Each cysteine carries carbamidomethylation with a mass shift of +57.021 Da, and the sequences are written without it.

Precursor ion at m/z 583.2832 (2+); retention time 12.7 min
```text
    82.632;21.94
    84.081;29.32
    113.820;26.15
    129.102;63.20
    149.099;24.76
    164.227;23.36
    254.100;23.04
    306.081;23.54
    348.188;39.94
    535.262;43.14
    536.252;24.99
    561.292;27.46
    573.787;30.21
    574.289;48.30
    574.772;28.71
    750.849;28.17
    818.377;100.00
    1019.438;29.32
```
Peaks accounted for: 84.08 K-NH3 immonium, 129.10 y_1-H2O, 348.19 y_3, 535.26 b_5, 574.29 precursor-H2O 2+, 574.77 precursor-NH3 2+, 818.38 b_8, 1019.44 b_10
Peptide: GRGYTPADSNK, probability 0.90
Modified residues: none | Calculated monoisotopic mass: 1164.5523 Da | Intensity explained: 60% | Cleavages seen: 3 of 10 | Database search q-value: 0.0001 | Protein: DNA-directed RNA polymerase subunit alpha (rpoA, A0ABM5M3N7) | Order taken from the database: G1-T5, P6-D8, S9-N10

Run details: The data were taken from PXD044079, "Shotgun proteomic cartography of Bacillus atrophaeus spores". In terms of species, the sample is from Bacillus atrophaeus ATCC 9372. Recorded for this sample: strain: ATCC 9372; material: spores; extract: SDS-PAGE single band, trypsin digest. Protein digestion was performed with trypsin. The instrument in this experiment was Q Exactive HF.